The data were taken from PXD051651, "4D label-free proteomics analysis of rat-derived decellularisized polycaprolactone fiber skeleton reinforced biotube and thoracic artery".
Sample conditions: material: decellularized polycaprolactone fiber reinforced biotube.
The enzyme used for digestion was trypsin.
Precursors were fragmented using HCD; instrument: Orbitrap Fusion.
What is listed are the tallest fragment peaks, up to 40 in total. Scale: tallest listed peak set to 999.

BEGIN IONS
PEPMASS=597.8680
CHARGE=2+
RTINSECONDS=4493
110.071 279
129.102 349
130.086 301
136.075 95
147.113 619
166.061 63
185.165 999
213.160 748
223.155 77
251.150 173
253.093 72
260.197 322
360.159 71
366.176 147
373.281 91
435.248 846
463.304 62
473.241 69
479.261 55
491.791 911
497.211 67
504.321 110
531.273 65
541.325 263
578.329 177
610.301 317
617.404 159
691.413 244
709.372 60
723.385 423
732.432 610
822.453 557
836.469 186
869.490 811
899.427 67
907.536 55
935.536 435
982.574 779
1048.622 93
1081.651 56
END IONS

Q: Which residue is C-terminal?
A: K = lysine.

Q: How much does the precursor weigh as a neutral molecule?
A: From (m/z − 1.00728) × 2 we get 1193.721 Da.

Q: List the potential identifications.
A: LVLHDIMLLK
Estimated probability: 0.99
Alternatives: none close

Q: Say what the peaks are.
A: imm. H = 110.07, y1-H2O = 129.10, y1-NH3 = 130.09, y1 = 147.11, a2 = 185.17, b2 = 213.16, int. LH-CO = 223.16, int. LH = 251.15, int. HD = 253.09, y2 = 260.20, int. DIM = 360.16, int. LHD = 366.18, y3 = 373.28, y7²⁺ = 435.25, b4 = 463.30, int. DIML = 473.24, int. LHDI = 479.26, y8²⁺ = 491.79, y4 = 504.32, y9²⁺ = 541.33, b5 = 578.33, y5 = 617.40, b6 = 691.41, y6 = 732.43, b7 = 822.45, y7 = 869.49, a8 = 907.54, b8 = 935.54, y8 = 982.57, b9 = 1048.62, y9 = 1081.65

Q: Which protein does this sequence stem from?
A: Chymase (Cma1, P50339), residues 106 to 115.

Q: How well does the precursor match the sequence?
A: With a calculated m/z of 597.8676, the error comes to +0.7 ppm.

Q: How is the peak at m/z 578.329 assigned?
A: m/z 578.329, ion b5, the first 5 residues (LVLHD), charge 1+.